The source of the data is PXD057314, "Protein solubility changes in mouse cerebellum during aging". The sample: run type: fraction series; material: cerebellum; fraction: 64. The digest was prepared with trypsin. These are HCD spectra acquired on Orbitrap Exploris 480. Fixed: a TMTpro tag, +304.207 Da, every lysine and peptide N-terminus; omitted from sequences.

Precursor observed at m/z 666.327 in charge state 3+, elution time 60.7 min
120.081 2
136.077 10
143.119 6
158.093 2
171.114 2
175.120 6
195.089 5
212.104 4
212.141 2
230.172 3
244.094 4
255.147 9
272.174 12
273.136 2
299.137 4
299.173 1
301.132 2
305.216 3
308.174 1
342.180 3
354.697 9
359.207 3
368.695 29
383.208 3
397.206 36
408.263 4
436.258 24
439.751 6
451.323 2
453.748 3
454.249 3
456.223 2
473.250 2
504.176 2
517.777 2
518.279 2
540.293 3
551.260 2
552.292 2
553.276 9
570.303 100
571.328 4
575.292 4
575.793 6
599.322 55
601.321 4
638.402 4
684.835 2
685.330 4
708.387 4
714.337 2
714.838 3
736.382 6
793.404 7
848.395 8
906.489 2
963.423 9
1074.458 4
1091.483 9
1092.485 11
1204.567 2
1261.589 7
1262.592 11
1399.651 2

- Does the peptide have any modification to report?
  No, there is none to report.

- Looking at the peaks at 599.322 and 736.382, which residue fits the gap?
  Taking the difference yields 137.060, in agreement with histidine (H), residue mass 137.059.

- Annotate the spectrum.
  * 175.12 = y1+
* 272.17 = y2+
* 359.21 = y3+
* 473.25 = y4+
* 570.30 = y5+
* 685.33 = y6+
* 848.40 = y7+
* 963.42 = y8+
* 1091.48 = y9+
* 1204.57 = y10+
* 1261.59 = y11+
* 436.26 = b1+
* 599.32 = b2+
* 736.38 = b3+
* 368.70 = b3++
* 793.40 = b4+
* 397.21 = b4++
* 906.49 = b5+
* 453.75 = b5++
* 517.78 = b6++
* 575.29 = b7++
* 714.34 = b9++
* 158.09 = y1-NH3+
* 255.15 = y2-NH3+
* 342.18 = y3-NH3+
* 456.22 = y4-NH3+
* 552.29 = y5-H2O+
* 553.28 = y5-NH3+
* 1074.46 = y9-NH3+
* 408.26 = a1+
* 571.33 = a2+
* 708.39 = a3+
* 143.12 = int(GI-CO)
* 171.11 = int(GI)
* 195.09 = int(HG)
* 212.10 = int(PN)
* 244.09 = int(QD)
* 273.14 = int(YH-CO)
* 299.14 = int(PNS)
* 299.17 = int(GIQ)
* 301.13 = int(YH)
* 308.17 = int(HGI)
* 136.08 = Y immonium
* 305.22 = cleaved tag
* 518.28 = b6++ 13C
* 1092.49 = y9+ 13C

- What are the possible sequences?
  MYHGIQDYDPNSPR (prob. 0.99)

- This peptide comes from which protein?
  Phytanoyl-CoA dioxygenase, peroxisomal (Phyh, O35386), residues 232 to 245.

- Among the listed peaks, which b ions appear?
  b1, b2, b3, b4, b5, b6, b7 and b9.

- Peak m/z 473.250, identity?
  You are looking at y4+ at m/z 473.250, which corresponds to the last 4 residues (NSPR), charge 1+.